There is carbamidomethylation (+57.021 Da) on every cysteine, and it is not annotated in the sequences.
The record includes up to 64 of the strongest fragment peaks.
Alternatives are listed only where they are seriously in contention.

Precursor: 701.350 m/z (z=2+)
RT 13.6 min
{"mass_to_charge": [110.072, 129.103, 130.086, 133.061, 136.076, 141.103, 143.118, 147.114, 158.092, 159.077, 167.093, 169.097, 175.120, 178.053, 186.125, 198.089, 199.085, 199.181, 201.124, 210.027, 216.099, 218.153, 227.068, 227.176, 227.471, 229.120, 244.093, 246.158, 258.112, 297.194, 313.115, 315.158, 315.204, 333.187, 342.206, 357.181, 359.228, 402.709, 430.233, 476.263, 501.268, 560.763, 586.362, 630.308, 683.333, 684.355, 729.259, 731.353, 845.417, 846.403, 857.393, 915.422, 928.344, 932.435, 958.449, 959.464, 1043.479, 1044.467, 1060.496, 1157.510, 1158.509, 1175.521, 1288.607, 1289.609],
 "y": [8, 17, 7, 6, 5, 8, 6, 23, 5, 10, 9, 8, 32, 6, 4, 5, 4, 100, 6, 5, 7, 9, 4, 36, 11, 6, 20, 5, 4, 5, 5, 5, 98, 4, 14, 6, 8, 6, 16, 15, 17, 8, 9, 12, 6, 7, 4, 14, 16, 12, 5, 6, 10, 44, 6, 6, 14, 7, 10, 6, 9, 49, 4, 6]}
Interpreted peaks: y1 +K at 147.114 | y2 +A at 218.153 | y3 +P at 315.204 | y4 +D at 430.233 | y5 +A at 501.268 | y6 +E at 630.308 | y7 +T at 731.353 | y8 +N at 845.417 | y9 +S at 932.435 | y10 +Q at 1060.496 | y11 +D at 1175.521 | y12 +L at 1288.607 | b2 +LL at 227.176 | b3 +D at 342.206 | y1-H2O at 129.103 | y1-NH3 at 130.086 | y2-NH3 at 201.124 | y3-H2O at 297.194 | y7-H2O^2+ at 357.181 | y9-NH3 at 915.422 | y10-NH3 at 1043.479 | y11-H2O at 1157.510 | y11-NH3 at 1158.509 | a2 at 199.181 | internal PA-CO at 141.103 | internal PA at 169.097 | internal QS-H2O at 198.089 | internal QS at 216.099 | internal LD at 229.120 | internal DQ at 244.093 | y12 13C at 1289.609
Ranking:
#1 LLDQSNTEADPAK | 99%
PTMs: none; Elemental formula: C58H96N16O24; Explained intensity: 71%; Cleavages seen: 12 of 12; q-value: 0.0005

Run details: Proteins were digested with trypsin. Setup: Q Exactive HF, HCD.